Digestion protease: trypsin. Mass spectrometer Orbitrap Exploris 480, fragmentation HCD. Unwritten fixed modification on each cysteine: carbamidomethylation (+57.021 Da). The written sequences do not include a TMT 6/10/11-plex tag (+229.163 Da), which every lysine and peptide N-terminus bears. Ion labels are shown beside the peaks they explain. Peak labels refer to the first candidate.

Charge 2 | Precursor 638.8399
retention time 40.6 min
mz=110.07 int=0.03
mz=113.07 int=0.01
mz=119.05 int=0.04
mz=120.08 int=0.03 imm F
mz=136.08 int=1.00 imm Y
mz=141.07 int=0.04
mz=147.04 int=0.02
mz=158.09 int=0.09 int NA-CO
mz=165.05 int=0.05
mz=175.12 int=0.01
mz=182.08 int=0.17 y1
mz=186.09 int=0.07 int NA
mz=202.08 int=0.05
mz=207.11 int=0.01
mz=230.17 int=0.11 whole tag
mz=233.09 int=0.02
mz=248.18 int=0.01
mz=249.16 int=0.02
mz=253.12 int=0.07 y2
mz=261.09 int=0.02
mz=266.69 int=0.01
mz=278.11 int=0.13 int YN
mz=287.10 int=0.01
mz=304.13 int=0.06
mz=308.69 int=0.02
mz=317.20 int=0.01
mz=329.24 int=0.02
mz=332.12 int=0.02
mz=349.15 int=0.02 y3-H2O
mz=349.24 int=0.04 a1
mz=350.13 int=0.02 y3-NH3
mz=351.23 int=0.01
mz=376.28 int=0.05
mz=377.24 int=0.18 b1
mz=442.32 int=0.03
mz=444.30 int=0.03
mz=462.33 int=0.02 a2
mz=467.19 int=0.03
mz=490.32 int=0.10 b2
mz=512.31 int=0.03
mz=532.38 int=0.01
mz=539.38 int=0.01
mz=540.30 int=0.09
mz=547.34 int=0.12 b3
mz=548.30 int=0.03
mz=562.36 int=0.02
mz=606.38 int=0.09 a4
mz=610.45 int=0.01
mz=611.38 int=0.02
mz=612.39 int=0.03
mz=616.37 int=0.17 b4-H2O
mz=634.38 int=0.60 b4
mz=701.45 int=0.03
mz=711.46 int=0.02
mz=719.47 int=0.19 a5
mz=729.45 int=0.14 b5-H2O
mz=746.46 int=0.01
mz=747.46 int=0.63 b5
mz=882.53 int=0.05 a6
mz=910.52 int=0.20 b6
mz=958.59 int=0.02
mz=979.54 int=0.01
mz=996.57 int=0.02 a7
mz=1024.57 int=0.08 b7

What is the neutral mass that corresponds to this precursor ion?
It is 1275.665 Da, since (m/z − 1.00728) × 2 gives that value.

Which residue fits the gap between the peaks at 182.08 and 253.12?
The gap is 71.04, which matches alanine (A), residue mass 71.04.

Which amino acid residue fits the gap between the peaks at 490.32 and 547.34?
Observed 57.02, residue mass 57.02, matched to glycine (G).

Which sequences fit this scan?
FIGSLYNAY
Probability: 99%

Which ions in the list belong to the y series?
y1 and y2.

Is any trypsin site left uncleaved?
It has none.